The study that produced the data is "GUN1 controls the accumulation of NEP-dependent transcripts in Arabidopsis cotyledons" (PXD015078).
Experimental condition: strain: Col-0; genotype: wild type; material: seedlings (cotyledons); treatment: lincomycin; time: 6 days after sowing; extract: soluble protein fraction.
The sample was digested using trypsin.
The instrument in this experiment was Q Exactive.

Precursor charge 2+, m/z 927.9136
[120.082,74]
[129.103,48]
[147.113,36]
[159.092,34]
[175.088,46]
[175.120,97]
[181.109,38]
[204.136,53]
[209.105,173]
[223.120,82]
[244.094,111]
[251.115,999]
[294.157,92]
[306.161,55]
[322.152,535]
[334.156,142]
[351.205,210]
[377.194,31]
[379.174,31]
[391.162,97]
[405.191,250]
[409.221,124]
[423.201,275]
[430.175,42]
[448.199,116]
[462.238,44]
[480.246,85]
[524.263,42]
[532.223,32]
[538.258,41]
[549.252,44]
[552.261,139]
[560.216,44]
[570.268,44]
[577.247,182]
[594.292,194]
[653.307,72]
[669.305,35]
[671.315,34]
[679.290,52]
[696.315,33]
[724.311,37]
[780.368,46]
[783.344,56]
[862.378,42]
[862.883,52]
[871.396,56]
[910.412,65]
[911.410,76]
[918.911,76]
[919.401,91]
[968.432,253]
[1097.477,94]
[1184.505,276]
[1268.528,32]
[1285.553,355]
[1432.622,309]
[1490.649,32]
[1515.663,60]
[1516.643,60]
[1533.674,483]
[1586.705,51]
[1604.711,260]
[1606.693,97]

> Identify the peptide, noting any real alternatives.
1) (+42.01)-AHATFTSEGQNMESFR	99%

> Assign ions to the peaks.
ion	m/z
F immonium	120.082
y1	175.120
internal HA-CO	181.109
internal HA	209.105
a2	223.120
b2	251.115
a3	294.157
b3	322.152
b4-H2O	405.191
y3	409.221
b4	423.201
y4	538.258
b5-H2O	552.261
b5	570.268
b6-H2O	653.307
y5	669.305
b6	671.315
y6	783.344
y15-H2O++	862.378
y15-NH3++	862.883
y15++	871.396
y7	911.410
prec-H2O++	918.911
prec-NH3++	919.401
y8	968.432
y9	1097.477
y10	1184.505
y11-NH3	1268.528
y11	1285.553
y12	1432.622
y13-H2O	1515.663
y13-NH3	1516.643
y13	1533.674
y14-H2O	1586.705
y14	1604.711

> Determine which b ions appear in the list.
b2, b3, b4, b5 and b6.